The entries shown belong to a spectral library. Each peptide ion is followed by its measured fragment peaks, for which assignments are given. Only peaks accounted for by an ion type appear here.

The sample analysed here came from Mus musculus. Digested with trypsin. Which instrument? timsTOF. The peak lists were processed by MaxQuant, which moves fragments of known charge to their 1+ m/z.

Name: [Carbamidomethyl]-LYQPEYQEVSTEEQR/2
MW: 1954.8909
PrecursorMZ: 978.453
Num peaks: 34
136.08 15 immonium Y
143.12 42 a1
175.12 3 y1
199.11 6 int PE-CO
227.10 3 int PE
240.10 1 int QE-H2O
258.11 1 int QE
292.13 4 int YQ
303.18 5 y2
306.18 68 a2
334.18 28 b2
355.16 1 int QPE
390.17 2 int PEY
421.17 2 int EYQ
432.22 3 y3
462.24 13 b3
518.22 3 int YQPE
647.27 3 int PEYQE
662.31 4 y5
746.33 2 int PEYQEV
747.84 5 y12^2+
749.34 15 y6
802.86 7 y13-H2O^2+
848.41 8 y7
1088.49 2 y9-NH3
1105.51 7 y9
1268.58 11 y10
1397.61 3 y11
1476.66 4 y12-H2O
1494.67 100 y12
1604.72 2 y13-H2O
1605.70 8 y13-NH3
1622.73 11 y13
1785.81 1 y14
Certainty: 85%

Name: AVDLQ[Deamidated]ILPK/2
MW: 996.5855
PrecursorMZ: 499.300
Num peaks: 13
143.12 100 a2
147.11 10 y1
171.11 36 b2
226.15 6 y2-H2O
244.17 55 y2
286.14 20 b3
357.25 12 y3
358.16 22 int DLQ[Deamidated]
470.33 4 y4
471.25 25 int DLQ[Deamidated]I
599.38 10 y5
712.46 12 y6
827.49 77 y7
Certainty: 99%